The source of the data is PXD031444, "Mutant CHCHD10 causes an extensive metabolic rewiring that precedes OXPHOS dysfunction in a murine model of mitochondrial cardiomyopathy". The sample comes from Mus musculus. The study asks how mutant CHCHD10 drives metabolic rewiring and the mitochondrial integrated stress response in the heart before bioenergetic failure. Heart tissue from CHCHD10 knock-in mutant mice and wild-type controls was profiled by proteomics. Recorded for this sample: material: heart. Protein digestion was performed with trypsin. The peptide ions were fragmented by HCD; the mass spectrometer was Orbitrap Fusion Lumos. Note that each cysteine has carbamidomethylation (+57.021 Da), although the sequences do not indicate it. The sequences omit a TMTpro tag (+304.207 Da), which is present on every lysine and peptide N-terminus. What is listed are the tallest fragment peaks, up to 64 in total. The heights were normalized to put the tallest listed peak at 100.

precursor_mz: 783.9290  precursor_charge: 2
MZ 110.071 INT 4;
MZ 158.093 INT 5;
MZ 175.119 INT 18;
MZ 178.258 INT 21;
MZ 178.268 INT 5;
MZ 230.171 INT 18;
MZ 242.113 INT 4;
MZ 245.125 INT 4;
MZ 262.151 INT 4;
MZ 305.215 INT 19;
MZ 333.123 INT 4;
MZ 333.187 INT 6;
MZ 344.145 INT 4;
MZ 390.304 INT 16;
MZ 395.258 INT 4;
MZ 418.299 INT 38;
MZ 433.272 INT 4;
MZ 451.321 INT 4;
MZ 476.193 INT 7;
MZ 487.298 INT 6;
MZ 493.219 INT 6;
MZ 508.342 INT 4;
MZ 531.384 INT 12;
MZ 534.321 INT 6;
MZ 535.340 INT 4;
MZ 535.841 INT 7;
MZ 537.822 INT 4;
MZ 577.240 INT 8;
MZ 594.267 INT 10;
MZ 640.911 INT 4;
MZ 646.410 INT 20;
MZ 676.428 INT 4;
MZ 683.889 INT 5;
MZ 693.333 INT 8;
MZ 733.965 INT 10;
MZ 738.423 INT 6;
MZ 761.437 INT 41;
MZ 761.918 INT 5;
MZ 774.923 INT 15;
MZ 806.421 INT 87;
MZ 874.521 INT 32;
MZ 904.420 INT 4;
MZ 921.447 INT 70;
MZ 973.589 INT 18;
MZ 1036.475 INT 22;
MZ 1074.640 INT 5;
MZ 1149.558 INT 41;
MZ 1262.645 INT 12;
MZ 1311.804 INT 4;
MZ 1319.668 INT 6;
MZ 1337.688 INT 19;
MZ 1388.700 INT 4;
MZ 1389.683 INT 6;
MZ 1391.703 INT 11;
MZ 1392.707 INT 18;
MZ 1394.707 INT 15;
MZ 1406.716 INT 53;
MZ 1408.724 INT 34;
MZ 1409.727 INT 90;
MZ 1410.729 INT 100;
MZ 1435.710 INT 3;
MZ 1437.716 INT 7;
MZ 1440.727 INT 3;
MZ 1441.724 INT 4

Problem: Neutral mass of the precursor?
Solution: 1565.843 Da; that is (m/z − 1.00728) times 2.

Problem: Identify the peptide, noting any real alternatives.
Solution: LLDDLVTCASR
Certainty: confident

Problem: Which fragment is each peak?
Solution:
| m/z | ion |
|---|---|
| 175.119 | y1 |
| 262.151 | y2 |
| 333.187 | y3 |
| 493.219 | y4 |
| 594.267 | y5 |
| 693.333 | y6 |
| 806.421 | y7 |
| 921.447 | y8 |
| 1036.475 | y9 |
| 1149.558 | y10 |
| 418.299 | b1 |
| 531.384 | b2 |
| 646.410 | b3 |
| 761.437 | b4 |
| 874.521 | b5 |
| 973.589 | b6 |
| 1074.640 | b7 |
| 158.093 | y1-NH3 |
| 245.125 | y2-NH3 |
| 476.193 | y4-NH3 |
| 577.240 | y5-NH3 |
| 904.420 | y8-NH3 |
| 390.304 | a1 |
| 774.923 | p-H2O^2+ |
| 333.123 | internal TCA |
| 344.145 | internal LDD |
| 305.215 | tag ion |

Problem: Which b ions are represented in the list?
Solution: b1, b2, b3, b4, b5, b6 and b7.